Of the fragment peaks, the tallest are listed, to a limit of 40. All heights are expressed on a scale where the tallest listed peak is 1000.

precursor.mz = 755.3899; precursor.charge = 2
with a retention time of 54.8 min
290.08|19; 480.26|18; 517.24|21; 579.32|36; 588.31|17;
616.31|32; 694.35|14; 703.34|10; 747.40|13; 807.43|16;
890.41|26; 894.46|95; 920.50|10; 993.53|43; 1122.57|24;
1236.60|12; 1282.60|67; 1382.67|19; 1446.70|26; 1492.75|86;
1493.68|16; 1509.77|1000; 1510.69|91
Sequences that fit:
1. KVC(cam)EVSLDVFGTR	99%
Mods: carbamidomethylation on C3 | Molecular formula: C65H108N18O21S | Theoretical neutral mass: 1508.7657 Da | Error: -0.3 ppm | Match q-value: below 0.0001 | Source protein: L-rhamnose-binding lectin SML-like (LOC116040852, A0A8C9X4B0) | Protein positions: 90-102
Fragment matches:
m/z 480.26: y4
m/z 579.32: y5
m/z 694.35: y6
m/z 807.43: y7
m/z 894.46: y8
m/z 993.53: y9
m/z 1122.57: y10
m/z 1282.60: y11
m/z 517.24: b4
m/z 616.31: b5
m/z 703.34: b6
m/z 588.31: a5
m/z 1509.77: parent

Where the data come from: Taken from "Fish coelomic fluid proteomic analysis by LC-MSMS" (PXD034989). Peptides were generated by digestion with trypsin. Instrument = timsTOF Pro.